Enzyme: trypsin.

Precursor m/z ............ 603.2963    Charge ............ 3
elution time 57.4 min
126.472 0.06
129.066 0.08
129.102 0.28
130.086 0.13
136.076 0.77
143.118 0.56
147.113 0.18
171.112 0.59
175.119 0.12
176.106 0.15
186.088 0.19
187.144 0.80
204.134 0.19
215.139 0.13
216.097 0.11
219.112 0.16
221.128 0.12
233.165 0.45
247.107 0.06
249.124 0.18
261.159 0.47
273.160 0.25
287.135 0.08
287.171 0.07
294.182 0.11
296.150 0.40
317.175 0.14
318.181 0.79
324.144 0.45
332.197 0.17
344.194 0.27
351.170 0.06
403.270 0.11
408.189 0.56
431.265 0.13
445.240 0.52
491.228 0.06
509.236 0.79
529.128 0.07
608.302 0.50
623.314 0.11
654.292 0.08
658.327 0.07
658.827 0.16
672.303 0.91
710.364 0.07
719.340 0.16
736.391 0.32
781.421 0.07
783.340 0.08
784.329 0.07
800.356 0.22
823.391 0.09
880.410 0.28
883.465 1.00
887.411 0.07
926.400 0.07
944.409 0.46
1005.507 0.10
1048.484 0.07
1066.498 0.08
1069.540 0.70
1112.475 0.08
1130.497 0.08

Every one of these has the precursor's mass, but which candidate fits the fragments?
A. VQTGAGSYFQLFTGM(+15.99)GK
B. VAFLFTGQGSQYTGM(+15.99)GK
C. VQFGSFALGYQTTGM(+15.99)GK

It is B, VAFLFTGQGSQYTGM(+15.99)GK. Matching the b and y ions to the spectrum gives 5 for A, 12 for B and 5 for C.

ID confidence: very high
Interpreted peaks:
- 129.102: y1-H2O
- 130.086: y1-NH3
- 136.076: Imm-Y
- 143.118: a2
- 147.113: y1
- 171.112: b2
- 186.088: int(GQ)
- 204.134: y2
- 216.097: int(SQ)
- 219.112: int(AF)
- 221.128: int(FT-CO)
- 233.165: int(FL-CO)
- 249.124: int(FT)
- 261.159: int(FL)
- 287.135: int(TGQ)
- 287.171: y3-CH4SO
- 318.181: b3
- 332.197: int(AFL)
- 344.194: y4-CH4SO
- 351.170: y3
- 403.270: a4
- 408.189: y4
- 431.265: b4
- 445.240: y5-CH4SO
- 491.228: y5-H2O
- 509.236: y5
- 608.302: y6-CH4SO
- 654.292: y6-H2O
- 672.303: y6
- 736.391: b7
- 783.340: y7-NH3
- 800.356: y7
- 823.391: y8-CH4SO
- 880.410: y9-CH4SO
- 926.400: y9-H2O
- 944.409: y9
- 1112.475: y11-NH3